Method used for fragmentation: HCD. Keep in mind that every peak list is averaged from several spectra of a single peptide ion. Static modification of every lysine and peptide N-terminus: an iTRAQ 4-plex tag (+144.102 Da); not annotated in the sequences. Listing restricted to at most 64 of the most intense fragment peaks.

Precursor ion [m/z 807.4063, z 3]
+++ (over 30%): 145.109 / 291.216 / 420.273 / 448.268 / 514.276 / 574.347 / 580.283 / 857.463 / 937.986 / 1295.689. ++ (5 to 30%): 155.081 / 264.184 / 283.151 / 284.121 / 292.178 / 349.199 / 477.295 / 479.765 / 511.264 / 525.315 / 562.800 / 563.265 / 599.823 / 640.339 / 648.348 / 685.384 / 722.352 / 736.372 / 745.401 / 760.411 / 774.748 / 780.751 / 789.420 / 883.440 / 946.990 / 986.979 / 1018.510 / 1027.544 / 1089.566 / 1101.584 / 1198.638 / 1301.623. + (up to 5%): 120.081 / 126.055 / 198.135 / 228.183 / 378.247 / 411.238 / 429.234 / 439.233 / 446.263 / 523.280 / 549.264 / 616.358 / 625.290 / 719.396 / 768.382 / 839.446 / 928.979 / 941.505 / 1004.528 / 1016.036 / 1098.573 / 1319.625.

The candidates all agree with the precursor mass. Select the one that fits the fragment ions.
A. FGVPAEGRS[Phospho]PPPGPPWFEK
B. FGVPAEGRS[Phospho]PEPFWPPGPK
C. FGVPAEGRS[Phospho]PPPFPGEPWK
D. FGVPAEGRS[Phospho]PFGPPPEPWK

Pick C, FGVPAEGRS[Phospho]PPPFPGEPWK. Per candidate, the matched b and y ions number 17 for A, 13 for B, 21 for C and 15 for D.

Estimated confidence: 99%
Peak identities:
imm. F: 120.081
tag ion: 145.109
internal PG: 155.081
a1: 264.184
internal PGE: 284.121
y1: 291.216
b1: 292.178
b2: 349.199
a3: 420.273
y6++: 429.234
internal PPPF: 439.233
b3: 448.268
y2: 477.295
b8++: 479.765
internal PAEGR: 511.264
b9-H3PO4++: 514.276
b10-H3PO4++: 562.800
b9++: 563.265
y3: 574.347
y9++: 599.823
b5: 616.358
internal PPFPGE: 625.290
y10++: 648.348
y4-H2O: 685.384
b6: 745.401
y5: 760.411
precursor-H3PO4+++: 774.748
y13-H3PO4++: 789.420
y6-H2O: 839.446
y6: 857.463
y16-H3PO4++: 937.986
b8-NH3: 941.505
y16++: 986.979
y7: 1004.528
y18-H3PO4++: 1016.036
b9-H3PO4: 1027.544
y8: 1101.584
y9: 1198.638
y10: 1295.689
b11-H2O: 1301.623
b11: 1319.625